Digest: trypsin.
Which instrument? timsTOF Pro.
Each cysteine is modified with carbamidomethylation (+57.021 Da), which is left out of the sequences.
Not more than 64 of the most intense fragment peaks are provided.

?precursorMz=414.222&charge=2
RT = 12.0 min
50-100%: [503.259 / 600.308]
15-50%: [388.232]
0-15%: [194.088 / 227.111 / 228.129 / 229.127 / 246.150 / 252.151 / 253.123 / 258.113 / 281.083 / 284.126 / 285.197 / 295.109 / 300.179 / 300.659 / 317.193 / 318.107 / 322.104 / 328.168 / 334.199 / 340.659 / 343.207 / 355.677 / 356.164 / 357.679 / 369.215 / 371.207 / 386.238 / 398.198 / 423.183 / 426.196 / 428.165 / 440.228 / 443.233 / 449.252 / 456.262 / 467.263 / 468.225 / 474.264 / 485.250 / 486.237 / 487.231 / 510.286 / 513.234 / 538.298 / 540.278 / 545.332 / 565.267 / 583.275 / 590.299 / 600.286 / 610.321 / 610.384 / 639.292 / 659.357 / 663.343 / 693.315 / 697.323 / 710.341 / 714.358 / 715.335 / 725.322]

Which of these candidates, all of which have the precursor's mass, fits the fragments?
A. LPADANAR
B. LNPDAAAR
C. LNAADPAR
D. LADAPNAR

Chosen: B (LNPDAAAR). Matched b and y ions per candidate: 2 for A, 7 for B, 5 for C and 3 for D.

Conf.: almost certain, 99%
Explained peaks: 229.127 is y2-17, 284.126 is int. PDA, 300.659 is y6^2, 317.193 is y3, 357.679 is y7^2, 371.207 is y4-17, 388.232 is y4, 423.183 is b4-17, 426.196 is int. PDAAA, 485.250 is y5-18, 486.237 is y5-17, 503.259 is y5, 565.267 is b6-17, 583.275 is y6-17, 600.308 is y6, 697.323 is y7-17, 714.358 is y7